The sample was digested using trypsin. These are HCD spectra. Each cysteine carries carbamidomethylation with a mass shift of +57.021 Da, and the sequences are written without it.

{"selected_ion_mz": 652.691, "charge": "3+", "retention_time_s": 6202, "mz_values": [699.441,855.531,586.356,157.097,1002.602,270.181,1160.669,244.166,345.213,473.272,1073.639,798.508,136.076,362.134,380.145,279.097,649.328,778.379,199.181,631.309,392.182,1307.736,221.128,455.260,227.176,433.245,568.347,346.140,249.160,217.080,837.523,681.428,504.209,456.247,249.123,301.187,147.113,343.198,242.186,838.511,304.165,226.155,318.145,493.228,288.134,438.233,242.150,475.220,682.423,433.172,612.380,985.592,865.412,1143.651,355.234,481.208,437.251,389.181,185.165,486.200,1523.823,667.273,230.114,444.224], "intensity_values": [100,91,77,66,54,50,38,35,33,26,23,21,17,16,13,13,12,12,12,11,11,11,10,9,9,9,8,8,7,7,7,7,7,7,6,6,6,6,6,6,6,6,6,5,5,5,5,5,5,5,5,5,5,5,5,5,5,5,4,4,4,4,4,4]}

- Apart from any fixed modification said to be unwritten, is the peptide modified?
  Yes: carbamylation on the N-terminus.

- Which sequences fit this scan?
  (carb)-LLYDTFSAFGVILQTPK - 99%

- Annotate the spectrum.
  147.113	y_1 +K
244.166	y_2 +P
345.213	y_3 +T
473.272	y_4 +Q
586.356	y_5 +L
699.441	y_6 +I
798.508	y_7 +V
855.531	y_8 +G
1002.602	y_9 +F
1073.639	y_10 +A
1160.669	y_11 +S
1307.736	y_12 +F
1523.823	y_14 +DT
157.097	b_1 +(carb)-L
270.181	b_2 +L
433.245	b_3 +Y
226.155	y_2-H2O
455.260	y_4-H2O
456.247	y_4-NH3
568.347	y_5-H2O
681.428	y_6-H2O
837.523	y_8-H2O
838.511	y_8-NH3
1143.651	y_11-NH3
631.309	b_5-H2O
778.379	b_6-H2O
865.412	b_7-H2O
242.186	a_2
199.181	internal IL-CO
217.080	internal DT
221.128	internal TF-CO
227.176	internal IL
230.114	internal QT
242.150	internal LQ
249.123	internal TF
279.097	internal YD
304.165	internal FGV
343.198	internal LQT
355.234	internal ILQ
362.134	internal YDT-H2O
380.145	internal YDT
392.182	internal LYD
493.228	internal LYDT
136.076	immonium Y